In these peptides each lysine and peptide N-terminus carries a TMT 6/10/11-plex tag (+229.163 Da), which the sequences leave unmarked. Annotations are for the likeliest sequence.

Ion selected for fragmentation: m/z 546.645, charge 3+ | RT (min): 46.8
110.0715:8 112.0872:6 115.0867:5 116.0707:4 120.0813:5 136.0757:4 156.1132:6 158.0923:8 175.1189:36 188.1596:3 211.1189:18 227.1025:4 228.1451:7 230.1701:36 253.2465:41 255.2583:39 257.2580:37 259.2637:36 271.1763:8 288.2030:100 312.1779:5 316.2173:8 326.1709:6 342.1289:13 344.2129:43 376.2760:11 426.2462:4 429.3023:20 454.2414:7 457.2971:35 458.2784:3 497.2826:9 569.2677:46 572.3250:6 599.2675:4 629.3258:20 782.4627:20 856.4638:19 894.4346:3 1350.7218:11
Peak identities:
y1	175.12
y2	288.20
y5	629.33
y7	856.46
b1	344.21
b2	457.30
b5	782.46
b10	1350.72
y1-NH3	158.09
y2-NH3	271.18
a1	316.22
a2	429.30
PE internal	227.10
AR internal	228.15
PLD internal	326.17
PED internal	342.13
ARPE internal	454.24
Imm-R-NH3	112.09
tag ion	230.17
Candidate: NLPLDARPEDLR
Posterior probability: 0.99
Mods: only the fixed ones
Formula: C68[13C]4H121N20[15N]O22
Calculated monoisotopic mass: 1636.9100 Da
Explained intensity: 58%
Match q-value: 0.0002
Protein: Serine/arginine-rich SC35-like splicing factor scl28 (KIW84_041059, A0A9D4XAI9)
Protein positions: 53-64
Precursor neutral mass: 1636.913 Da

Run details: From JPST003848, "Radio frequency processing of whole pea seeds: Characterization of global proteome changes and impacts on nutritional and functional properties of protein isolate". This one is from Lathyrus oleraceus subsp. oleraceus. Recorded for this sample: material: seed protein isolate. Digestion protease: trypsin. The mass spectrometer used for acquisition was Q Exactive.